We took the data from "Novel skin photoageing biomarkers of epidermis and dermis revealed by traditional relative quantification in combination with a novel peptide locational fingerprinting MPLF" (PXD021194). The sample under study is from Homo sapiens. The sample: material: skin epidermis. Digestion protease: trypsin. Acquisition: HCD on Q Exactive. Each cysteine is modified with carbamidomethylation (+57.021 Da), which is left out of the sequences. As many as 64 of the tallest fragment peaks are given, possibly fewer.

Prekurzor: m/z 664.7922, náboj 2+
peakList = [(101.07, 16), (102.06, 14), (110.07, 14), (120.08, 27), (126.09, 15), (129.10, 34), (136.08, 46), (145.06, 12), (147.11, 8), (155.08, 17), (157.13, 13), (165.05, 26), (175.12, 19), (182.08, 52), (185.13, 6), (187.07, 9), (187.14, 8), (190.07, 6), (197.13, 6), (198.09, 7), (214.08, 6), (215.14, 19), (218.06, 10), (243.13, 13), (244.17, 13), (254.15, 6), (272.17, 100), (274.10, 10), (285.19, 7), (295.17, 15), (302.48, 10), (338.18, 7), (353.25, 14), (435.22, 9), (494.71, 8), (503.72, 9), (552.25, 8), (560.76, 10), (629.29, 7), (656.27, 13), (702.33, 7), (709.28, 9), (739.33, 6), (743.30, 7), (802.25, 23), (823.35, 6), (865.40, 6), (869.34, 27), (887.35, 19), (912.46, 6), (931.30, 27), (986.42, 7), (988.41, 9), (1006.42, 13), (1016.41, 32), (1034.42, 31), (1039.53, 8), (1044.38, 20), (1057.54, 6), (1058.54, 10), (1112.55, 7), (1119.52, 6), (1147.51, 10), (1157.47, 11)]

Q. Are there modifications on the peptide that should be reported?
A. No modifications to list.

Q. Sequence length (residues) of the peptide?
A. 13 residues.

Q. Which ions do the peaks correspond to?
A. 182.08 y_1 | 295.17 y_2 | 145.06 b_2 | 274.10 b_3 | 656.27 b_7 | 743.30 b_8 | 887.35 b_10 | 1034.42 b_11 | 1147.51 b_12 | 869.34 b_10-H2O | 1016.41 b_11-H2O | 1006.42 a_11 | 102.06 imm E | 110.07 imm H | 120.08 imm F | 136.08 imm Y

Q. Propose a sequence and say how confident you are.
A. SGETSGHSGSFLY
Posterior probability: 99%

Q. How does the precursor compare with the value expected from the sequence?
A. Using the theoretical m/z of 664.7913, one obtains an error of +1.3 ppm.

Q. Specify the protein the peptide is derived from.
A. Filaggrin (FLG, P20930), residues 2728 to 2740.

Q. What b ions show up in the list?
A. b2, b3, b7, b8, b10, b11 and b12.

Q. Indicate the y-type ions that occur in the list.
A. y1 and y2.